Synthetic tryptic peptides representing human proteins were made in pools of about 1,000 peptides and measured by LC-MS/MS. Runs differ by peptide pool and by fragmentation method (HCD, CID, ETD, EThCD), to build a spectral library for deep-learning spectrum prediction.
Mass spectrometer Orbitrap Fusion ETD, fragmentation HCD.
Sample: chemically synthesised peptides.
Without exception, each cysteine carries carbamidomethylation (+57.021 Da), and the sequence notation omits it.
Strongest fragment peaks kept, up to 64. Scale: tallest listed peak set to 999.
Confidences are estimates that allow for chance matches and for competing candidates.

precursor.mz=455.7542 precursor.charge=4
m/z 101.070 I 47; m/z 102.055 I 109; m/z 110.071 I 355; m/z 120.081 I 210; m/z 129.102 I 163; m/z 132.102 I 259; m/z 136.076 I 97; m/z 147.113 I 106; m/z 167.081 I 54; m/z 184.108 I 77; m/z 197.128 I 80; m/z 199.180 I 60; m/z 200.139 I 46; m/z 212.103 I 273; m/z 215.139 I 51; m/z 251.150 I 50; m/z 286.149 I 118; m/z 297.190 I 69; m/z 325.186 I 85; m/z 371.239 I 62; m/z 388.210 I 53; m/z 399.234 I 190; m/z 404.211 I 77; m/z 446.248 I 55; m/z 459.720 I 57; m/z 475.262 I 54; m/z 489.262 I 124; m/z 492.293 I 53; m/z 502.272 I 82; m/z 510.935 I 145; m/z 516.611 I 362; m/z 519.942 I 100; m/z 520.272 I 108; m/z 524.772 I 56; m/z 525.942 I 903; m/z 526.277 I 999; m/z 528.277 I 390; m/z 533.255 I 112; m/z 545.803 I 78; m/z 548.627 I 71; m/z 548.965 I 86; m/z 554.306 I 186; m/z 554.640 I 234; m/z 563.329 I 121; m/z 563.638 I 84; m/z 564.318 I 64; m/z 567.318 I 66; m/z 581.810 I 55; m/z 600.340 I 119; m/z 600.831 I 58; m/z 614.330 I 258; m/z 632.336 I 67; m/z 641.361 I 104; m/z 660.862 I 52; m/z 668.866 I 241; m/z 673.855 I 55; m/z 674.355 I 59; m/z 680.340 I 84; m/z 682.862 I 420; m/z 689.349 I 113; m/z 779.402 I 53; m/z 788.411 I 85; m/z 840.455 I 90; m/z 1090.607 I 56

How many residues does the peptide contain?
15 residues in total.

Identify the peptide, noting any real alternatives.
REIEIQAHLHHPNIL
Est. probability: 0.99

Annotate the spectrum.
{"y1": 132.102, "b2": 286.149, "b3": 399.234, "b4": 528.277, "b5": 641.361, "b7": 840.455, "b8²⁺": 489.262, "b9": 1090.607, "b9²⁺": 545.803, "b10²⁺": 614.330, "b11²⁺": 682.862, "b13²⁺": 788.411, "b13³⁺": 525.942, "b14³⁺": 563.638, "y10-NH3²⁺": 581.810, "b11-H2O²⁺": 673.855, "b11-NH3²⁺": 674.355, "b13-H2O²⁺": 779.402, "a3": 371.239, "int. PN-CO": 184.108, "int. PN": 212.103, "int. HL": 251.150, "int. PNI": 325.186, "int. HLH": 388.210, "Q immonium": 101.070, "E immonium": 102.055, "H immonium": 110.071, "b13³⁺ M+1": 526.277}

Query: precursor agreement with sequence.
Referenced to the computed m/z of 455.7536, the error is +1.3 ppm.

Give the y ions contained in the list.
y1.

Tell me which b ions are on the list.
b2, b3, b4, b5, b7, b8, b9, b10, b11, b13 and b14.